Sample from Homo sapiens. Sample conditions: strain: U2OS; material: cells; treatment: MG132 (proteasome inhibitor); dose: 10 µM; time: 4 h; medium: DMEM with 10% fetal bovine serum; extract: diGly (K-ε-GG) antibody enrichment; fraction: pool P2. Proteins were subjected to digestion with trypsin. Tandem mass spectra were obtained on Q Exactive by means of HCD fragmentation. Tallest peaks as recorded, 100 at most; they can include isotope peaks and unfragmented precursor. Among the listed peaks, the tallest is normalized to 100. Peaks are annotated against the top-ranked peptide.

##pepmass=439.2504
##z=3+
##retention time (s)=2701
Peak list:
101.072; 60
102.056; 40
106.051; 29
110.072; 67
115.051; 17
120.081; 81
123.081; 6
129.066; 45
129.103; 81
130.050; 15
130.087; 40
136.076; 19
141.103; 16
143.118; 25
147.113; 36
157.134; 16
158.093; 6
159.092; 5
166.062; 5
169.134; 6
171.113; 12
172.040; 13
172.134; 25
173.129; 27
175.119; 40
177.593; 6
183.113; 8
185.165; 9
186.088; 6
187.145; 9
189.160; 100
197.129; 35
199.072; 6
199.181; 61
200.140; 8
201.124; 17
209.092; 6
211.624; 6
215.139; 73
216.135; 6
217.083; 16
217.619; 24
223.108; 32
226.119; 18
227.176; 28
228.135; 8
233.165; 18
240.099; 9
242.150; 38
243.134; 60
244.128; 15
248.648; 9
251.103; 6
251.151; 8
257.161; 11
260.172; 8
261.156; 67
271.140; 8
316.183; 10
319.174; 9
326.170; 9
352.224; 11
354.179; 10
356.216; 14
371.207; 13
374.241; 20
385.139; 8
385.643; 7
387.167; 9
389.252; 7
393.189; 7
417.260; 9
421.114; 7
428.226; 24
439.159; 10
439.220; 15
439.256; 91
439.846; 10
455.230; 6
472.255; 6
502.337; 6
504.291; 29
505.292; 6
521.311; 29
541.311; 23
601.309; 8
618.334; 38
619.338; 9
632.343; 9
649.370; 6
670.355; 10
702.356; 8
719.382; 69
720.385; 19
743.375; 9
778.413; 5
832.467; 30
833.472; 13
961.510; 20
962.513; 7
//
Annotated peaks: 101.072 [a2] | 102.056 [imm. E] | 129.066 [b2] | 158.093 [y1-NH3] | 175.119 [y1] | 242.150 [b3] | 417.260 [y2] | 472.255 [y7-H2O²⁺] | 504.291 [y3] | 505.292 [y3 M+1] | 601.309 [y4-NH3] | 618.334 [y4] | 619.338 [y4 M+1] | 702.356 [y5-NH3] | 719.382 [y5] | 720.385 [y5 M+1] | 832.467 [y6] | 833.472 [y6 M+1] | 961.510 [y7] | 962.513 [y7 M+1]
Suggested sequence: GALLEITNSK(gg)R 0.99
Modifications: a diglycine remnant of ubiquitin on K10; Monoisotopic mass: 1314.7256 Da; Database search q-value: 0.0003; Order not fixed by the main ion series: G1-A2